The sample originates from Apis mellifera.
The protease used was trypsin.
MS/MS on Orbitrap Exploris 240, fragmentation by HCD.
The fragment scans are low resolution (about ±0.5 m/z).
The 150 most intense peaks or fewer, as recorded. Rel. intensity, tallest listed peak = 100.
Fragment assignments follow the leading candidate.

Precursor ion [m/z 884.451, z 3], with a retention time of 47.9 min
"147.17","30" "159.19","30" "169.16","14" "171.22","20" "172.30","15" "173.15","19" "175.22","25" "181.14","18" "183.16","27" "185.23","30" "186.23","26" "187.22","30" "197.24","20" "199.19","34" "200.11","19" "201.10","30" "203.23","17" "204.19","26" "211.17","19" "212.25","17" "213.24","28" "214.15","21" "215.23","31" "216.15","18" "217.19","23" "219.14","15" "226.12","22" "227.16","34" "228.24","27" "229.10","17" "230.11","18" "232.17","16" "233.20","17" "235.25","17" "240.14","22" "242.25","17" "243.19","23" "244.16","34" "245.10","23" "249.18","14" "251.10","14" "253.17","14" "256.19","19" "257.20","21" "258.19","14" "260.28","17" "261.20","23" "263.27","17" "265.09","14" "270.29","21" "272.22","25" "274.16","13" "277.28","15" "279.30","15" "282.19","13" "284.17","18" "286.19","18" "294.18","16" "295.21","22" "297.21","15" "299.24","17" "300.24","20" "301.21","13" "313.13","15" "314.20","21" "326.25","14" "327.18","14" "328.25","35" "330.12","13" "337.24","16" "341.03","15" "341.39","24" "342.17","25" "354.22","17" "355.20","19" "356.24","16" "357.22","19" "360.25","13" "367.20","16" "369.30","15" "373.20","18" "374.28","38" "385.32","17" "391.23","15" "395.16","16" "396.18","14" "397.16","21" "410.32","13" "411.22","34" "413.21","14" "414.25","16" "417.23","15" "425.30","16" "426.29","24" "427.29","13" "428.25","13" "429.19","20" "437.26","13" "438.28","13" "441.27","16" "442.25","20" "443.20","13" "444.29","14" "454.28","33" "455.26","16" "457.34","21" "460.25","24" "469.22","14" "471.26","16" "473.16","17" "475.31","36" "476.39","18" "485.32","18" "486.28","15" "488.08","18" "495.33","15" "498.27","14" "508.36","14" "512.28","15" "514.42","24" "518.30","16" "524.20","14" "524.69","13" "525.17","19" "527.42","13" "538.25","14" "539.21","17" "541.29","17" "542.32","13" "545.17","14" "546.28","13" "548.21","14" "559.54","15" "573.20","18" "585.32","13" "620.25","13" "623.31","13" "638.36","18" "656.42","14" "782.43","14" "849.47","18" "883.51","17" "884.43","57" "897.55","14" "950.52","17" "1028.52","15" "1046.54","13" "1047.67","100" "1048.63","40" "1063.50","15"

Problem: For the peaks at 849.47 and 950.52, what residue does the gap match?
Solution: The spacing comes out at 101.05. That corresponds to threonine (T), residue mass 101.05.

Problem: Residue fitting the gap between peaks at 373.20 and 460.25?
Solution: A difference of 87.05 is observed; it matches serine (S), residue mass 87.03.

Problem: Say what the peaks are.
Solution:
ion	m/z
y1	147.17
y2	204.19
y3^2+	159.19
y4	374.28
y5	475.31
y8	849.47
y9	950.52
y10	1047.67
b2	171.22
b3	286.19
b4	373.20
b5	460.25
b11	1063.50
y5-18	457.34
b4-18	355.20
b5-18	442.25
b6-18	541.29
y10 iso1	1048.63

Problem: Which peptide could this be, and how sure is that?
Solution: LGDSSVTSTTNPTETLPTFNITGLGK
Assignment confidence: almost certain, 99%
Lower-ranked matches: n/a